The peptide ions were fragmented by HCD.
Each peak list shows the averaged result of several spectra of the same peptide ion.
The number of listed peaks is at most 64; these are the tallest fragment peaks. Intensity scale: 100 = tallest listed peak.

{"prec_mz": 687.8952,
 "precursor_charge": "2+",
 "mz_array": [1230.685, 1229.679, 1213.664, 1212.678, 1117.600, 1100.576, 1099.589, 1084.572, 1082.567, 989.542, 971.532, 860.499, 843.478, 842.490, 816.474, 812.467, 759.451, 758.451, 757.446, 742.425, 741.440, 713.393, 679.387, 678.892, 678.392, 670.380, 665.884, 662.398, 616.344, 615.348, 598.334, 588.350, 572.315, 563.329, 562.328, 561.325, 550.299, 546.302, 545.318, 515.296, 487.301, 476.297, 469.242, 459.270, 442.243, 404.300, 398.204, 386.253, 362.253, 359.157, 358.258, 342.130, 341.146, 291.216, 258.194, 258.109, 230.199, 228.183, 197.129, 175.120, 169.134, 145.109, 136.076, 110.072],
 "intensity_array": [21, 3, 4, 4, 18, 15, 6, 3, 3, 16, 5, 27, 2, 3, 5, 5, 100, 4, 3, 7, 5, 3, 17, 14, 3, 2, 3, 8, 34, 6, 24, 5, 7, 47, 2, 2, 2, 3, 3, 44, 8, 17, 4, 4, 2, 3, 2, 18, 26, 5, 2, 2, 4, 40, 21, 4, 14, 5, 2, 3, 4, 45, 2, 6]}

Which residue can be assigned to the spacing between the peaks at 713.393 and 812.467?
The gap is 99.074, which matches valine (V), residue mass 99.068.

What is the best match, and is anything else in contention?
(+144.10)-IQETPVSNAK(+144.10)
P(correct): 99%

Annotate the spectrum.
145.109 [whole tag], 169.134 [PV-CO internal], 197.129 [PV internal], 230.199 [a1], 258.109 [QE internal], 258.194 [b1], 291.216 [y1], 341.146 [QET-H2O internal], 358.258 [a2], 359.157 [QET internal], 362.253 [y2], 386.253 [b2], 398.204 [PVSN internal], 459.270 [y3-NH3], 469.242 [PVSNA internal], 476.297 [y3], 487.301 [a3], 515.296 [b3], 545.318 [y4-H2O], 546.302 [y4-NH3], 550.299 [y9-H2O++], 563.329 [y4], 588.350 [a4], 598.334 [b4-H2O], 616.344 [b4], 662.398 [y5], 678.892 [parent-H2O++], 679.387 [parent-NH3++], 713.393 [b5], 741.440 [y6-H2O], 742.425 [y6-NH3], 759.451 [y6], 812.467 [b6], 842.490 [y7-H2O], 843.478 [y7-NH3], 860.499 [y7], 971.532 [y8-H2O], 989.542 [y8], 1084.572 [b9], 1099.589 [y9-H2O], 1100.576 [y9-NH3], 1117.600 [y9]

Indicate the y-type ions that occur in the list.
y1, y2, y3, y4, y5, y6, y7, y8 and y9.